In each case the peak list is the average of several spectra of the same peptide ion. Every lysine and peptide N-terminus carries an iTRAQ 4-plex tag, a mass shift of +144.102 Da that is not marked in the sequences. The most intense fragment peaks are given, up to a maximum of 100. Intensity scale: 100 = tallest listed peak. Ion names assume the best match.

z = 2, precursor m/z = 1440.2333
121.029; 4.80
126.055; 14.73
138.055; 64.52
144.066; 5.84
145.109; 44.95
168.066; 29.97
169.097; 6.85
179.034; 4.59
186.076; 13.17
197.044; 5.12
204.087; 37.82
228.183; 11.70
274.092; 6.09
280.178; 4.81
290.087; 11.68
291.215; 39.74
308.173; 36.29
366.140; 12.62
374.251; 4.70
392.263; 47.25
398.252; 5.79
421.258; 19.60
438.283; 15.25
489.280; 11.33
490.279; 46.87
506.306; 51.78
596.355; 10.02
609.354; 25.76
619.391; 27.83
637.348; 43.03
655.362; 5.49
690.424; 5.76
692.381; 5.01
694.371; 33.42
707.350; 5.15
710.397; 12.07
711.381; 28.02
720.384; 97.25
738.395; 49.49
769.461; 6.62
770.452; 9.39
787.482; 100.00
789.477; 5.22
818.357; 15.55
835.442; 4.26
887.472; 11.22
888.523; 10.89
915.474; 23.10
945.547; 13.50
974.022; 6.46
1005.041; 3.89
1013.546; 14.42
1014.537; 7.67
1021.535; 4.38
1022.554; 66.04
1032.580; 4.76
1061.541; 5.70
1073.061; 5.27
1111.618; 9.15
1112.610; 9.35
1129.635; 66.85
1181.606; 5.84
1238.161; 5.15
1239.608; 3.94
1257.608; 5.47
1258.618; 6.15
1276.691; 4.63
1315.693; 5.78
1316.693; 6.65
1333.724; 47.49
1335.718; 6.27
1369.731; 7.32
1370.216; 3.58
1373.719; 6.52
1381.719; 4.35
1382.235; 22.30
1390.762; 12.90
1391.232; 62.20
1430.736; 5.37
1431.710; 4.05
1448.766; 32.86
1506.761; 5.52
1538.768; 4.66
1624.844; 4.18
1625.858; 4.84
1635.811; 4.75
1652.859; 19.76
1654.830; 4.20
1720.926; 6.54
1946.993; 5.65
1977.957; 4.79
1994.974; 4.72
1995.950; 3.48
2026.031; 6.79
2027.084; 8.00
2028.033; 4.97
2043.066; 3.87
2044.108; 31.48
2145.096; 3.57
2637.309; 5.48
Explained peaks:
| m/z | ion |
|---|---|
| 291.215 | y1 |
| 392.263 | y2 |
| 506.306 | y3 |
| 619.391 | y4 |
| 690.424 | y5 |
| 787.482 | y6 |
| 888.523 | y7 |
| 945.547 | y8 |
| 1032.580 | y9 |
| 1129.635 | y10 |
| 1276.691 | y11 |
| 1333.724 | y12 |
| 1448.766 | y13 |
| 1720.926 | y14 |
| 974.022 | y16^2+ |
| 2044.108 | y17 |
| 1022.554 | y17^2+ |
| 1073.061 | y18^2+ |
| 308.173 | b1 |
| 421.258 | b2 |
| 1431.710 | b9 |
| 374.251 | y2-H2O |
| 489.280 | y3-NH3 |
| 769.461 | y6-H2O |
| 770.452 | y6-NH3 |
| 1111.618 | y10-H2O |
| 1112.610 | y10-NH3 |
| 1315.693 | y12-H2O |
| 1316.693 | y12-NH3 |
| 1430.736 | y13-H2O |
| 2027.084 | y17-NH3 |
| 1013.546 | y17-H2O^2+ |
| 490.279 | b3-H3PO4 |
| 637.348 | b4-H3PO4 |
| 738.395 | b5-H3PO4 |
| 818.357 | b5-H2O |
| 835.442 | b6-H3PO4 |
| 1061.541 | b8-H3PO4 |
| 1652.859 | b12-H3PO4 |
| 280.178 | a1 |
| 1391.232 | prec-H3PO4^2+ |
| 169.097 | int(PA) |
| 596.355 | int(PPEK) |
| 711.381 | int(PPEKD) |
| 145.109 | cleaved tag |
First choice: YLS[Phospho]FTPPEKDGFPSGTPALNTK
ID confidence: 0.80
Competing matches: YLSFT[Phospho]PPEKDGFPSGTPALNTK [0.20]
Same sequence; the site is what is uncertain.
Source protein: Serine/threonine-protein kinase PAK 2 (Pak2, Q8CIN4)

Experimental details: The origin of the sample is Mus musculus. The fragmentation method was HCD.